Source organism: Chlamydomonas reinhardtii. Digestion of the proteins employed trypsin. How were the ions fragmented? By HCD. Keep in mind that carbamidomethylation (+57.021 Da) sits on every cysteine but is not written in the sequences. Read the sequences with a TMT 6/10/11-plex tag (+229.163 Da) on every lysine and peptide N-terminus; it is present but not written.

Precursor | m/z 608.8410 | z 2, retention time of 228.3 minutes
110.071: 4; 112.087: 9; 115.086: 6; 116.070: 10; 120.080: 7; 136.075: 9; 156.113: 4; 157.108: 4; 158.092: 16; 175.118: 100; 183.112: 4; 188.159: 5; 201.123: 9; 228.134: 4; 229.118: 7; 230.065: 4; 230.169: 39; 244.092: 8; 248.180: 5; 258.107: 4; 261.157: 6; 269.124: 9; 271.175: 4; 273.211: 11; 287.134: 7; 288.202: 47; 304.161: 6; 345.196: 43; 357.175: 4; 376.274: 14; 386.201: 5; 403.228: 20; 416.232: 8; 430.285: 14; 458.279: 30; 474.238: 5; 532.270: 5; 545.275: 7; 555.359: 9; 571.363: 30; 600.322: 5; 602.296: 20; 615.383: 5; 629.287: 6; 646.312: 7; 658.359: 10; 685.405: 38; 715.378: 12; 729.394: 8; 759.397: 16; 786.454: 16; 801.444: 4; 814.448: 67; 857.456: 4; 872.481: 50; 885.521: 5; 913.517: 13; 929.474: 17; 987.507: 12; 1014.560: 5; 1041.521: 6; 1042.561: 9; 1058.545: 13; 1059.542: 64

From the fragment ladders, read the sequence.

The neutral mass is 1215.667 Da for the 2+ precursor at m/z 608.8410.

y-ion series, C-terminus onward, starting at 19.018 (water plus a proton):
y1 175.118: +156.100 = R
y2 304.161: +129.043 = E
y3 403.228: +99.067 = V
y4 532.270: +129.042 = E
y5 646.312: +114.042 = N
y6 759.397: +113.085 = L/I
y7 872.481: +113.084 = L/I
Between the last y ion and the whole peptide (MH+): 344.19 = D with the terminal +229.16

For the b series, read from the N-terminus and start from a proton (1.007):
b1 345.196: +344.189 = D with the terminal +229.16
b2 458.279: +113.083 = L/I
b3 571.363: +113.084 = L/I
b4 685.405: +114.042 = N
b5 814.448: +129.043 = E
b6 913.517: +99.069 = V
b7 1042.561: +129.044 = E
The whole peptide (MH+ - H2O) lies 156.10 above the last b ion, matching R

The peptide in the match is DILNEVER, at 1215.666 Da by calculation. Caveat: nothing in these steps tells L from I.

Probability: 99%
Fragment ions: 175.118 is y_1 +R; 304.161 is y_2 +E; 403.228 is y_3 +V; 532.270 is y_4 +E; 646.312 is y_5 +N; 759.397 is y_6 +L; 872.481 is y_7 +I; 345.196 is b_1 +D; 458.279 is b_2 +I; 571.363 is b_3 +L; 685.405 is b_4 +N; 814.448 is b_5 +E; 913.517 is b_6 +V; 1042.561 is b_7 +E; 157.108 is y_1-H2O; 158.092 is y_1-NH3; 287.134 is y_2-NH3; 386.201 is y_3-NH3; 629.287 is y_5-NH3; 430.285 is a_2; 786.454 is a_5; 885.521 is a_6; 1014.560 is a_7; 600.322 is parent-NH3^2; 201.123 is internal-EV-CO; 228.134 is internal-LN; 229.118 is internal-EV; 244.092 is internal-NE; 357.175 is internal-LNE; 112.087 is imm. R-NH3; 230.169 is tag ion